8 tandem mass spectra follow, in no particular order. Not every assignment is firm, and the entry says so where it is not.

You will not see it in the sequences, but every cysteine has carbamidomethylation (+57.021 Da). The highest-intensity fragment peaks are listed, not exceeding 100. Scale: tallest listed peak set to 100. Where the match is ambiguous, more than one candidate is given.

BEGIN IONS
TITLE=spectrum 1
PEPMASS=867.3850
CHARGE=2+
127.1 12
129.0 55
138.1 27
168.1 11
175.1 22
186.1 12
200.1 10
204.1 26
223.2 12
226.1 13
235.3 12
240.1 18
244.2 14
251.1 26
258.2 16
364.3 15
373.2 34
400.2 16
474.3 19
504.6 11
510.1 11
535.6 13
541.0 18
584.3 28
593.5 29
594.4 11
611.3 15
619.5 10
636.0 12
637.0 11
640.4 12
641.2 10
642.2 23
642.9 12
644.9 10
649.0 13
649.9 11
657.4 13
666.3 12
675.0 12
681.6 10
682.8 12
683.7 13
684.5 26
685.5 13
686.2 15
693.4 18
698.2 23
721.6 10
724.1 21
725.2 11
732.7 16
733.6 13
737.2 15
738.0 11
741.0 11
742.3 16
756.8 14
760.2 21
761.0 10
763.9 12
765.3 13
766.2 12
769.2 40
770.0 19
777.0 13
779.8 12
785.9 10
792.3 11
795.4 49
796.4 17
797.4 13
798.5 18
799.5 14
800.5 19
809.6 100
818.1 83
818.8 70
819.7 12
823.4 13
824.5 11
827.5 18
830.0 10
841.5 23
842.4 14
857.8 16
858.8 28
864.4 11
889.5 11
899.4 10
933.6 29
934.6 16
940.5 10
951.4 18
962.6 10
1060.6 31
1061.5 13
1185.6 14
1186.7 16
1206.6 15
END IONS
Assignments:
y1 175.1
y3 373.2
y4 474.3
y5 611.3
y6 698.2
y7 795.4
b2 251.1
b3 364.3
y2-H2O 258.2
y8-H3PO4 864.4
y9-H3PO4 951.4
y11-H3PO4 1185.6
b8-H3PO4 841.5
a2 223.2
a6 657.4
parent-H3PO4^2 818.1
y7+i 796.4
b8-H3PO4+i 842.4
Rank 1: SYISPHSS(ph)PSHTPTR
Match probability: 95%
Other possibilities: nothing close
Source protein: Autophagy-related protein 2 homolog B (ATG2B, Q96BY7) | Position in protein: 1576-1590 | Residues the ladder does not order: S1-Y2, S4-S8, P13-T14

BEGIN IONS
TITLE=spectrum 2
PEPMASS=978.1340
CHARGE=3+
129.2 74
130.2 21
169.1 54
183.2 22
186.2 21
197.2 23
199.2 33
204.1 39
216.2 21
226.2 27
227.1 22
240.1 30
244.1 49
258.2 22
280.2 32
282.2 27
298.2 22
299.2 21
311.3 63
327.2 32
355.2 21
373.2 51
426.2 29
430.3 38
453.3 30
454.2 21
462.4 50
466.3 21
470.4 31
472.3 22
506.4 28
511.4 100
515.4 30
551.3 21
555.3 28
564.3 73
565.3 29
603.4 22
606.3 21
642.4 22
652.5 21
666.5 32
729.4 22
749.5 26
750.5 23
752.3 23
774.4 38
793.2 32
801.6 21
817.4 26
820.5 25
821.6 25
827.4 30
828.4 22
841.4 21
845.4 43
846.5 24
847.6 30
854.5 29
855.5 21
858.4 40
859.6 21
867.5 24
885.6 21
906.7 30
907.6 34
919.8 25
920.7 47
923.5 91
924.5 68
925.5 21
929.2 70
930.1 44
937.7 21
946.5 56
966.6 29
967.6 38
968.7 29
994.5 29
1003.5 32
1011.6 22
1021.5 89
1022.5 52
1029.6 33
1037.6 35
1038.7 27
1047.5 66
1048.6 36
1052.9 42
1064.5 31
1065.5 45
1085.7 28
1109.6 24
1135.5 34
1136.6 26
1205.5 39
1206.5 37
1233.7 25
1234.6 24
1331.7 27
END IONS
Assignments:
y3 373.2
y7 827.4
y9 1021.5
y9^2 511.4
y10 1135.5
y12 1331.7
y12^2 666.5
b6 564.3
b8 774.4
b9 845.4
b10 946.5
b11 1047.5
b16^2 801.6
y2-H2O 258.2
y6-H3PO4 642.4
y7-H3PO4 729.4
y9-H3PO4 923.5
y10-H3PO4 1037.6
y12-H3PO4 1233.7
b6+i 565.3
b9+i 846.5
y9+i 1022.5
y10-H3PO4+i 1038.7
b11+i 1048.6
Rank 1: HGGSPQPLATTPLSQEPVNPPSEAS(ph)PTR
Match probability: 75%
Other possibilities: HGGSPQPLATTPLSQEPVNPPSEASPT(ph)R, probability 15%
The site of the modification is ambiguous.
Source protein: Serine/arginine repetitive matrix protein 2 (SRRM2, Q9UQ35) | Position in protein: 374-401

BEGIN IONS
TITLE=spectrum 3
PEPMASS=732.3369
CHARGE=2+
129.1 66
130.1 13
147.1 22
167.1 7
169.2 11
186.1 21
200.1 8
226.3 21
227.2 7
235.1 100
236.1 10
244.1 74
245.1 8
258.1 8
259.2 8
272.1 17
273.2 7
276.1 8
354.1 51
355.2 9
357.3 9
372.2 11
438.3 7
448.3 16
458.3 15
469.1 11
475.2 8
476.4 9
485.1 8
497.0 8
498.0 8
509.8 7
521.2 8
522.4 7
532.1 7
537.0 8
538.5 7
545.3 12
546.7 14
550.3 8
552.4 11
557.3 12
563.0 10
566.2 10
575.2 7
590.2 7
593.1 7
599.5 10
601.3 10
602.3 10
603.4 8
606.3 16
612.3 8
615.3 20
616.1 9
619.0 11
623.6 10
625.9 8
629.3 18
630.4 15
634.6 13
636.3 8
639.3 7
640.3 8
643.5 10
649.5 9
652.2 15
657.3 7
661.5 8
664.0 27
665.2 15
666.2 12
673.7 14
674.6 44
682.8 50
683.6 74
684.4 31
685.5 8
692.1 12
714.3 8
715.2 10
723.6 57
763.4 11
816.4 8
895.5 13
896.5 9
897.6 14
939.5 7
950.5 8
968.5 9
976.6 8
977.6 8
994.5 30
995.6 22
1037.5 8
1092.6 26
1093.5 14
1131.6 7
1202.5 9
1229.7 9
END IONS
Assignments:
y1 147.1
y2 244.1
y3 357.3
y4 458.3
y6 684.4
y10 1092.6
y11 1229.7
y12^2 664.0
b2 235.1
b3 372.2
b4 469.1
y1-H2O 129.1
y9-H3PO4 897.6
y10-H3PO4 994.5
y11-H3PO4 1131.6
b3-H2O 354.1
b11-H2O 1202.5
parent-H3PO4^2 683.6
parent-H2O^2 723.6
b3-H2O+i 355.2
y6+i 685.5
y10+i 1093.5
Rank 1: HPHPGSS(ph)PETLPK
Match probability: 80%
Other possibilities: HPHPGS(ph)SPETLPK, probability 20%
The site of the modification is ambiguous.
Source protein: Coiled-coil domain-containing protein 85A (CCDC85A, Q96PX6) | Position in protein: 295-307

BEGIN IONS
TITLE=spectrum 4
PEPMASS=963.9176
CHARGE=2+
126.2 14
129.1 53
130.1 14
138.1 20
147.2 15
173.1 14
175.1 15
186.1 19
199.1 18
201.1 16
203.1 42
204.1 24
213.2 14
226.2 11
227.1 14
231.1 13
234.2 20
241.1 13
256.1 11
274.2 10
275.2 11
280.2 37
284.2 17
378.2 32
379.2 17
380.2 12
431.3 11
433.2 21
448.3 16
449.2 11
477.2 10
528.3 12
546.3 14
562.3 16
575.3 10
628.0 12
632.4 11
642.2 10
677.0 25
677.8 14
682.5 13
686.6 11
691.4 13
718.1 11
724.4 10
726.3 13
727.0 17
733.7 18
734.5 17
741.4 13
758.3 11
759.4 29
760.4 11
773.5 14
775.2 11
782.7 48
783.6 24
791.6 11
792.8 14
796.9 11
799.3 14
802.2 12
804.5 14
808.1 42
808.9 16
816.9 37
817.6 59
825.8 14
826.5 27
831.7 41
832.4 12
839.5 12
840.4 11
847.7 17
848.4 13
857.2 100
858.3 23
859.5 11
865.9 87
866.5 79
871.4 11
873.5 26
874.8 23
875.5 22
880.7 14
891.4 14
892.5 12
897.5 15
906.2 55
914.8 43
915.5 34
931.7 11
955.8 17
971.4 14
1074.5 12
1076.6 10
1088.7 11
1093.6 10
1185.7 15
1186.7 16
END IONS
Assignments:
y1 147.2
y2 275.2
y4 433.2
y5 562.3
y6 691.4
y7 804.5
y8 971.4
y10 1186.7
b3 378.2
b4 477.2
b6 741.4
y1-H2O 129.1
y8-H3PO4 873.5
y10-H3PO4 1088.7
y11-H3PO4 1185.7
b3-H3PO4 280.2
b5-H3PO4 546.3
y15-H3PO4^2 or y14^2 831.7
parent-H3PO4^2 914.8
Rank 1: S(ph)PLVS(ph)PSKS(ph)LEEGTKK
Match probability: 60%
Other possibilities: S(ph)PLVS(ph)PS(ph)KSLEEGTKK, probability 40%
The site of the modification is ambiguous.
Source protein: Beta-adducin (ADD2, P35612) | Position in protein: 613-628

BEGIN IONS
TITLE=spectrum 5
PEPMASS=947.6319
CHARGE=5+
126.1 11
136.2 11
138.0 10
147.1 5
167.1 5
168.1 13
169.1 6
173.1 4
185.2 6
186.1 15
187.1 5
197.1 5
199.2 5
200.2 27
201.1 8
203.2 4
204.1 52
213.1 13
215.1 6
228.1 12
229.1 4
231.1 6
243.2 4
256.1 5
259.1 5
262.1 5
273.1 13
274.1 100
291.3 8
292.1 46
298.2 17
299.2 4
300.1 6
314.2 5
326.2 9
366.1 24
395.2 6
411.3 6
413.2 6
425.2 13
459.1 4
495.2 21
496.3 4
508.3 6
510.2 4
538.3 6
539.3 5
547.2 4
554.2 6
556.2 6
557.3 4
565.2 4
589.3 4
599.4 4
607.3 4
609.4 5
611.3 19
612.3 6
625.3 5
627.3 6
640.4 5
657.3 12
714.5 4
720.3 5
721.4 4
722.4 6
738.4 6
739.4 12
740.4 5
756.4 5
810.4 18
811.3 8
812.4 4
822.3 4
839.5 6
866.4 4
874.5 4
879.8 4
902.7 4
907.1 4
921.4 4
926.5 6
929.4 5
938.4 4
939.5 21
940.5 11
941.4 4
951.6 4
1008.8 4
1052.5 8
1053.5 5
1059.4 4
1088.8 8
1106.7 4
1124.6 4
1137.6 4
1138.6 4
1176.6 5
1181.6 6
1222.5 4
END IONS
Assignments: no assignments
Rank 1: unidentified

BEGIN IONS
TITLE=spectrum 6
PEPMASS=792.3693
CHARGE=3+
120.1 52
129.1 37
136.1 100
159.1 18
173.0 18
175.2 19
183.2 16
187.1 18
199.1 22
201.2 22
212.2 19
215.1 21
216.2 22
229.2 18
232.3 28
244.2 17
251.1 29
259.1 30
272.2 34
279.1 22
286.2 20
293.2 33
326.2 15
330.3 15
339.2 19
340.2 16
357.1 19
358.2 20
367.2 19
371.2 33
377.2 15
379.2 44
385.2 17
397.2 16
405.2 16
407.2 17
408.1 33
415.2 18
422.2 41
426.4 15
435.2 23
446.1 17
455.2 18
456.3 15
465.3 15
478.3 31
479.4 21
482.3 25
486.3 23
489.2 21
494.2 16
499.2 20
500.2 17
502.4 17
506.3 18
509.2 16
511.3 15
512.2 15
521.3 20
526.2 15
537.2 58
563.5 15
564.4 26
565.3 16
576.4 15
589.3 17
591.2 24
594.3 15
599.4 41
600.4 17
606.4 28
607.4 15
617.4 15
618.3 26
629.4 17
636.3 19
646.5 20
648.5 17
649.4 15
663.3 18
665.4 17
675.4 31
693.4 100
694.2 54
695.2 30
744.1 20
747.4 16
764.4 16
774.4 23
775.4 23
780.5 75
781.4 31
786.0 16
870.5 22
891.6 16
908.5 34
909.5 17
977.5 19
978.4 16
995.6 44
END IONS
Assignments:
y1 175.2
y2 232.3
y3 379.2
y4 478.3
y5 606.4
y6 693.4
y7 780.5
y8 908.5
y9 995.6
b2 201.2
y2-NH3 215.1
y5-NH3 589.3
y9-H2O 977.5
b2-H2O 183.2
b3-H2O 330.3
b6-H3PO4 617.4
imm F 120.1
imm Y 136.1
y6+i 694.2
y7+i 781.4
y8+i 909.5
Rank 1: LSFTS(ph)VGSITSGYSQSSQVFGR
Match probability: 25%
Other possibilities: LSFT(ph)SVGSITSGYSQSSQVFGR, probability 25%; LS(ph)FTSVGSITSGYSQSSQVFGR, probability 20%; LSFTSVGS(ph)ITSGYSQSSQVFGR, probability 10%
The site of the modification is ambiguous.

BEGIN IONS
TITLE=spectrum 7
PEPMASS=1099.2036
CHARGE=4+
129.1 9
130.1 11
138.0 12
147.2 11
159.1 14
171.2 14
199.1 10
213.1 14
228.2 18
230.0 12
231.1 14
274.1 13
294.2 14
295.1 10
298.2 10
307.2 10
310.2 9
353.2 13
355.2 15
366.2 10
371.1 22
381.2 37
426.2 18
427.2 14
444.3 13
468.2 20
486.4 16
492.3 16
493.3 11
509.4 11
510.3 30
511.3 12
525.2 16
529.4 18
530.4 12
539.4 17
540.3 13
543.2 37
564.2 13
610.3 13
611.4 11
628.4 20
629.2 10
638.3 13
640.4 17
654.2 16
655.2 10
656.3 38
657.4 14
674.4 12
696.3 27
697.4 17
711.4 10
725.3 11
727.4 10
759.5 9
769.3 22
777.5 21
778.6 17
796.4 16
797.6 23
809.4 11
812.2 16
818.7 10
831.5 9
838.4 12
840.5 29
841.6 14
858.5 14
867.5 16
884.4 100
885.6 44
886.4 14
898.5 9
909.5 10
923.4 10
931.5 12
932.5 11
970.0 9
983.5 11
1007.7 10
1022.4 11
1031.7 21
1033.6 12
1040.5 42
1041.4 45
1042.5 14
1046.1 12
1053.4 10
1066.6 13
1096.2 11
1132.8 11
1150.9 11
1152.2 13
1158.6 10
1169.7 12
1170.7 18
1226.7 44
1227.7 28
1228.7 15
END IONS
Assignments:
y1 147.2
y2 294.2
y3 381.2
y4 510.3
y5 696.3
y7 884.4
y8 983.5
y9 1040.5
y10 1169.7
y11 1226.7
b2 231.1
b7 674.4
b9 858.5
y1-H2O 129.1
y1-NH3 130.1
b6-H2O 543.2
b7-H2O 656.3
b8-H2O 769.3
b9-H2O or y16-H3PO4^2 840.5
imm W 159.1
y4+i 511.3
b7-H2O+i 657.4
y7+i 885.6
y11+i 1227.7
Rank 1: ETGTDGILAGSQEHDPGQGSSS(ph)PEQAGS(ph)PTEGEGVSTWESFK
Match probability: 30%
Other possibilities: ETGTDGILAGS(ph)QEHDPGQGSSSPEQAGS(ph)PTEGEGVSTWESFK, probability 10%; ETGTDGILAGSQEHDPGQGS(ph)SSPEQAGS(ph)PTEGEGVSTWESFK, probability 10%; ETGTDGILAGSQEHDPGQGSS(ph)SPEQAGS(ph)PTEGEGVSTWESFK, probability 10%
The site of the modification is ambiguous.

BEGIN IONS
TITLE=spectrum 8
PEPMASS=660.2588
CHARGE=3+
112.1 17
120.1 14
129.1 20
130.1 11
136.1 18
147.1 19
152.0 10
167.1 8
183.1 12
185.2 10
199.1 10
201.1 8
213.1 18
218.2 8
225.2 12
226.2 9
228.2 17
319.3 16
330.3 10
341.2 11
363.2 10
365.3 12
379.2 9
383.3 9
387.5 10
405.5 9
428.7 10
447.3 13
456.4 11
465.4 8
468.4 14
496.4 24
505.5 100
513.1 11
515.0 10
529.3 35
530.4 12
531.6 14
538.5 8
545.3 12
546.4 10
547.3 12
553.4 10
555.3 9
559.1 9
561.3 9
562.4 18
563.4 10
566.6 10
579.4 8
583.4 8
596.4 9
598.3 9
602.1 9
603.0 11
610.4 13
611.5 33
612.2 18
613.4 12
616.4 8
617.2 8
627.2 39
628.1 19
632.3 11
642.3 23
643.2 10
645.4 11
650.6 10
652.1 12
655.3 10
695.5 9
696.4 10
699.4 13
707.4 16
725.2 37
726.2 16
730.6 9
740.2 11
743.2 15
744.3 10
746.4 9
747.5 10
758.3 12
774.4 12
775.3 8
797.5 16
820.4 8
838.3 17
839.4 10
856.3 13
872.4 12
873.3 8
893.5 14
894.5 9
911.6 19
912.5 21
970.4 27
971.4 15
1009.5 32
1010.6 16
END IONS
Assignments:
y1 147.1
y2 218.2
y3 319.3
y5 529.3
y6 696.4
y7 797.5
y8 912.5
y9 1009.5
y9^2 505.5
y10^2 562.4
b2 225.2
b4 559.1
b6 743.2
b7 856.3
b8 970.4
b11^2 642.3
b13^2 774.4
y1-H2O 129.1
y7-H3PO4 699.4
y9-H3PO4 911.6
b7-H2O 838.3
b6-H2O or b13-H3PO4^2 725.2
b8-H3PO4 or b15-H2O^2 872.4
parent-H3PO4^3 627.2
y5+i 530.4
b7-H2O+i 839.4
b8+i 971.4
y9+i 1010.6
Rank 1: SHS(ph)S(ph)PSLNPDTS(ph)PITAK
Match probability: 70%
Other possibilities: S(ph)HSS(ph)PSLNPDTS(ph)PITAK, probability 10%; SHSS(ph)PS(ph)LNPDTS(ph)PITAK, probability 5%; SHS(ph)S(ph)PSLNPDT(ph)SPITAK, probability 5%
The site of the modification is ambiguous.
Source protein: PH and SEC7 domain-containing protein 3 (PSD3, Q9NYI0) | Position in protein: 1009-1025

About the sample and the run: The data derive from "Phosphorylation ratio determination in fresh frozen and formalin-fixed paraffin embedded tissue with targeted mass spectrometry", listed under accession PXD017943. The specimen is from Homo sapiens. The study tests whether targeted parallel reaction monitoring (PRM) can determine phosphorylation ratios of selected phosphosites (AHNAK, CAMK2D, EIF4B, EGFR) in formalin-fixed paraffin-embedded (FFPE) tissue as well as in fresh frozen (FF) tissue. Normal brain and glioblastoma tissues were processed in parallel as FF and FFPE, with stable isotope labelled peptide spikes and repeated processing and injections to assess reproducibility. Data were collected on Orbitrap Fusion Lumos. The fragment scans are low resolution (about ±0.5 m/z).